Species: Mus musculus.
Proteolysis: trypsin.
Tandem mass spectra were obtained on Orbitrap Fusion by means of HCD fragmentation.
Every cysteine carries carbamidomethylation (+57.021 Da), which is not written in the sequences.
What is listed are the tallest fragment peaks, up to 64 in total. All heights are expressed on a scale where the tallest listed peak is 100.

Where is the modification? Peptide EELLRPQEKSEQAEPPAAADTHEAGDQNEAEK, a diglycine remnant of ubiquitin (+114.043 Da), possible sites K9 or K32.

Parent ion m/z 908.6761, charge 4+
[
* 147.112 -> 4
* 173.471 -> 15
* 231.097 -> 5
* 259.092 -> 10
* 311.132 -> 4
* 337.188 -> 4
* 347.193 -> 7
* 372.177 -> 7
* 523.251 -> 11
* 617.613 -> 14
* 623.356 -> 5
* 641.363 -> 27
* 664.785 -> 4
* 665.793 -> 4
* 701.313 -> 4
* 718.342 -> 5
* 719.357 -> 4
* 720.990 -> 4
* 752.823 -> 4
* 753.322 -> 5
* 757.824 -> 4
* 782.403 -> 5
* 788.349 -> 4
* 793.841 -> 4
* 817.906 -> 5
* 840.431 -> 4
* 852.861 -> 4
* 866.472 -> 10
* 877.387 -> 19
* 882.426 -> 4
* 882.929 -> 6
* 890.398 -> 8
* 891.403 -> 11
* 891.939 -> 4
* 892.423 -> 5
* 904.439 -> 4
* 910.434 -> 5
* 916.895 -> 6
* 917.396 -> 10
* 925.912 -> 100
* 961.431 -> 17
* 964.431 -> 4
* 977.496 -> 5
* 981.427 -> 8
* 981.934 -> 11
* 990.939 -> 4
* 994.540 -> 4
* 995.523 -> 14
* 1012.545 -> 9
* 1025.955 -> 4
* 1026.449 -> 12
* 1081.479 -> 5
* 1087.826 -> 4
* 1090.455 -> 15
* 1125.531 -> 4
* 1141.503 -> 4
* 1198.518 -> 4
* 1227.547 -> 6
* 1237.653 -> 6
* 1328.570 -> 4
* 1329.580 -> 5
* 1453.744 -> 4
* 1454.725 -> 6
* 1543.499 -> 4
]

On the basis of y(17)++ at 877.387, y(18)++ at 925.912 and y(9)+ at 961.431, the site that fits is K9, not K32. Site: K9. Peptide: EELLRPQEK[+114.0429]SEQAEPPAAADTHEAGDQNEAEK.

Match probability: 99%
Annotation:
925.912	y(18)++
641.363	b(5)+
877.387	y(17)++
961.431	y(9)+
1090.455	y(10)+
995.523	b(8)+
617.613	y(18)+++
981.934	y(19)-NH3++
523.251	int PPAAAD
259.092	b(2)+
917.396	y(18)-NH3++
866.472	b(7)+
981.427	y(19)-H2O++
890.398	y(8)+
347.193	y(3)+
372.177	b(3)+
916.895	y(18)-H2O++
1237.653	b(9)+
882.929	b(14)-NH3++
1227.547	y(11)+
1081.479	y(21)-NH3++
718.342	y(6)+
977.496	b(8)-H2O+
782.403	b(12)-H2O++
231.097	a(2)+
1329.580	y(12)+ 13C
817.906	b(13)-H2O++
623.356	b(5)-H2O+
1328.570	y(12)+
1453.744	b(11)+
147.112	y(1)+
757.824	y(14)++
664.785	y(12)++
701.313	y(6)-NH3+
1025.955	y(20)++
882.426	b(14)-H2O++
337.188	int PPAA